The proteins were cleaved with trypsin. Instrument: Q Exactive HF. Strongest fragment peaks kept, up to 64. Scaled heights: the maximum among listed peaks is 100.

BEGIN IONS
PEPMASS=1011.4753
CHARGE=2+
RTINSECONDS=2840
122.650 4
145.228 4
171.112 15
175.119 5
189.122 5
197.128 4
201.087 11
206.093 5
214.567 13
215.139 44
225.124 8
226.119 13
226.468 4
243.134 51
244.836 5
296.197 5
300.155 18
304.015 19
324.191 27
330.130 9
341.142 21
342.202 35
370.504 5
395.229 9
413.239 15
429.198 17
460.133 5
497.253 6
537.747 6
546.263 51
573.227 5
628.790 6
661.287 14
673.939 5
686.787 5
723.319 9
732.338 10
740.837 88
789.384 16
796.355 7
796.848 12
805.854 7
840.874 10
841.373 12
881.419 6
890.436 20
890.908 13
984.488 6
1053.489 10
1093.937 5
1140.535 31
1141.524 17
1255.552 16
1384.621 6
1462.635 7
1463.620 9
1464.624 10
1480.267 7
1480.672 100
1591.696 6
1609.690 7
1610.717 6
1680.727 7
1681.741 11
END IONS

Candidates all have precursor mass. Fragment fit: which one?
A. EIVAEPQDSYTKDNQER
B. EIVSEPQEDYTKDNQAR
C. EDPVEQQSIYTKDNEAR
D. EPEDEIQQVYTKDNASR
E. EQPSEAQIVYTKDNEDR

Candidate A. Matched b and y ions by option: 16 for A, 5 for B, 1 for C, 2 for D and 1 for E.

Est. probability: 0.99
Assigned peaks: 171.112 -> VA internal, 175.119 -> y1, 201.087 -> AE internal, 215.139 -> a2, 225.124 -> b2-H2O, 226.119 -> PQ internal, 243.134 -> b2, 300.155 -> VAE internal, 324.191 -> b3-H2O, 342.202 -> b3, 395.229 -> b4-H2O, 413.239 -> b4, 546.263 -> y4, 661.287 -> y5, 740.837 -> y12^2, 789.384 -> y6, 796.355 -> y13-H2O^2, 796.848 -> y13-NH3^2, 840.874 -> y14^2, 841.373 -> y14^2 isotope, 890.436 -> y7, 1053.489 -> y8, 1140.535 -> y9, 1255.552 -> y10, 1462.635 -> y12-H2O, 1463.620 -> y12-NH3, 1464.624 -> y12-NH3 isotope, 1480.672 -> y12, 1591.696 -> y13-H2O, 1609.690 -> y13, 1680.727 -> y14, 1681.741 -> y14 isotope